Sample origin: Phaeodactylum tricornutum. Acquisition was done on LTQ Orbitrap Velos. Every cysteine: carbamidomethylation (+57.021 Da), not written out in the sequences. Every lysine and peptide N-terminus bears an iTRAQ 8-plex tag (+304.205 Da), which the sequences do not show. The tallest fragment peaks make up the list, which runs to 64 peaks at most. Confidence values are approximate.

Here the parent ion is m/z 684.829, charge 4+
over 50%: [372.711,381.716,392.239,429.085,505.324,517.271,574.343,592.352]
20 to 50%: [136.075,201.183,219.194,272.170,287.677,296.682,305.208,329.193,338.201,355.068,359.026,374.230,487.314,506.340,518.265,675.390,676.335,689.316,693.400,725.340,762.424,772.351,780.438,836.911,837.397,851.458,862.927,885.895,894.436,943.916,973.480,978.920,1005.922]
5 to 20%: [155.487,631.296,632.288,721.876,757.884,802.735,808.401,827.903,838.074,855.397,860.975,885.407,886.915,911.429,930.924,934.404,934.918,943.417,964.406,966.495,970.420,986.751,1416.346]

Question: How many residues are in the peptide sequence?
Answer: A total of 20 residues.

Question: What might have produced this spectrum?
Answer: SISTSADGTYKM(ox)T(ph)GDTGSPR
How sure: 98%

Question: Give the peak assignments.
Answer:
  272.17 y2
  517.27 y5
  632.29 y6
  689.32 y7
  725.34 y10 2+
  885.90 y13 2+
  943.42 y14 2+
  978.92 y15 2+
  392.24 b1
  505.32 b2
  592.35 b3
  693.40 b4
  780.44 b5
  851.46 b6
  966.50 b7
  772.35 y8-H3PO4
  676.34 y10-H3PO4 2+
  757.88 y11-H3PO4 2+
  808.40 y12-H3PO4 2+
  836.91 y13-H3PO4 2+
  894.44 y14-H3PO4 2+
  934.40 y14-H2O 2+
  934.92 y14-NH3 2+
  970.42 y15-NH3 2+
  973.48 y16-H3PO4 2+
  487.31 b2-H2O
  574.34 b3-H2O
  675.39 b4-H2O
  762.42 b5-H2O
  136.08 Imm-Y
  305.21 intact tag
  518.27 y5 M+1
  943.92 y14 2+ M+1

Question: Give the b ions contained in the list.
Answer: b1, b2, b3, b4, b5, b6 and b7.

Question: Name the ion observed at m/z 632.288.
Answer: Ion: y6. m/z: 632.288. Corresponds to the last 6 residues (DTGSPR), charge 1+.

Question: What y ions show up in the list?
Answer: y2, y5, y6, y7, y10, y13, y14 and y15.